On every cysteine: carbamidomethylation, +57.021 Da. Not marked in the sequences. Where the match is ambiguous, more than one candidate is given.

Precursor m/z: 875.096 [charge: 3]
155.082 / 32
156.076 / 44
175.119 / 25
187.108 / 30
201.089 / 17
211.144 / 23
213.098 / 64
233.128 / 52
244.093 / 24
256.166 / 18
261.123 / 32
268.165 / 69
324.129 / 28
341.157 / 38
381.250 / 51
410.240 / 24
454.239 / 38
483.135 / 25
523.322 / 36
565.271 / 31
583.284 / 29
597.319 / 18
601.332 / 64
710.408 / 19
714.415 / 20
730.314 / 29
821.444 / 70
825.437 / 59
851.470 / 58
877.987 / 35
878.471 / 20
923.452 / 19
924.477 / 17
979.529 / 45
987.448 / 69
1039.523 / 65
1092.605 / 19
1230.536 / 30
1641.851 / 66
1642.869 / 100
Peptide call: AALPGILSELDVDVNEGSLM(ox)ELQGH - 0.90
PTMs: oxidation on M20
Molecular formula: C112H183N29O41S
Share of listed intensity explained: 41%
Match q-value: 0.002
Protein match: Nuclear pore complex protein Nup205 (NUP205, Q92621)
Organism: Homo sapiens
Order taken from the database: A1-L3, P4-G5, L7-V14, N15-E16, G17-L19
Identified fragments: y1 (156.076), y2 (213.098), b3 (256.166), internal LPG (268.165), y3-NH3 (324.129), y3 (341.157), internal LPGI (381.250), b5 (410.240), y4 (454.239), b6 (523.322), y5-H2O (565.271), y5 (583.284), internal PGILSE (597.319), y6 (730.314), y9-CH4SO (923.452), y9 (987.448), y11 (1230.536)

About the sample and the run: Species of origin: Homo sapiens. The enzyme used for digestion was trypsin. Instrument of acquisition: Q Exactive HF. Processing: isotope clusters collapsed and converted to charge 1; other peaks left as measured.